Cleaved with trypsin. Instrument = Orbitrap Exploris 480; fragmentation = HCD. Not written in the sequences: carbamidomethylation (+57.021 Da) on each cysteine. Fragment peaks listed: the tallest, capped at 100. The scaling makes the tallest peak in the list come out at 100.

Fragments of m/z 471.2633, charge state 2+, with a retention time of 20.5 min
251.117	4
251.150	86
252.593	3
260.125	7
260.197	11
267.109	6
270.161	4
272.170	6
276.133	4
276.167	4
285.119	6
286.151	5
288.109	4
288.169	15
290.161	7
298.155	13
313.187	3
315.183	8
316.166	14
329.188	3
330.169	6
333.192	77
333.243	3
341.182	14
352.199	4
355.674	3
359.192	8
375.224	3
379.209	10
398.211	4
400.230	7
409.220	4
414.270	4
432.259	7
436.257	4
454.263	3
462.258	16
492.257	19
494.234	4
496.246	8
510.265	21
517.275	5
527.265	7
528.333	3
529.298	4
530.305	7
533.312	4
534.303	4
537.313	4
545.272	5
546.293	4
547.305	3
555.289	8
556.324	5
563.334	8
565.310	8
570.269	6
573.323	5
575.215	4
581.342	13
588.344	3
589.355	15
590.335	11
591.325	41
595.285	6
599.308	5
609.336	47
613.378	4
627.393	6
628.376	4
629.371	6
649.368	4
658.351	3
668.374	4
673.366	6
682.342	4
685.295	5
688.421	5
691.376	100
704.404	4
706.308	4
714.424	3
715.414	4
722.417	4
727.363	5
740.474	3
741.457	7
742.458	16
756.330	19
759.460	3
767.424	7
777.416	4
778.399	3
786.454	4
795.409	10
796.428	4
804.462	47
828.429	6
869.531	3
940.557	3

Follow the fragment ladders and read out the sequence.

With m/z 471.2633 and charge 2+, the precursor has a neutral mass of 940.512 Da.

y-ion series, C-terminus onward, starting at 19.018 (water plus a proton):
y2 333.192: +314.174 = a gap (could be K + W, in either order)
y3 432.259: +99.067 = V
y4 533.312: +101.053 = T
y5 590.335: +57.023 = G
y6 691.376: +101.041 = T
y7 804.462: +113.086 = L/I
Step from the final y ion to the whole peptide (MH+): 137.06 = H

With a proton (1.007) as the starting point, the b ladder from the N-terminus reads:
b2 251.150: +250.143 = a gap (could be H + L/I, in either order)
b3 352.199: +101.049 = T
b4 409.220: +57.021 = G
b5 510.265: +101.045 = T
b6 609.336: +99.071 = V
b7 795.409: +186.073 = W
From the last b ion to the whole peptide (MH+, less water): 128.10 = K

matched_peptide = HITGTVWK; calculated_mass = 940.513 Da. These steps cannot tell L from I.

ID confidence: confident, 99%
Assignments: 251.150 b2, 260.125 int. TGT, 315.183 y2-H2O, 316.166 y2-NH3, 333.192 y2, 352.199 b3, 359.192 int. TGTV, 398.211 b7++, 409.220 b4, 432.259 y3, 462.258 precursor-H2O++, 492.257 b5-H2O, 510.265 b5, 533.312 y4, 581.342 a6, 590.335 y5, 591.325 b6-H2O, 609.336 b6, 673.366 y6-H2O, 691.376 y6, 767.424 a7, 786.454 y7-H2O, 795.409 b7, 804.462 y7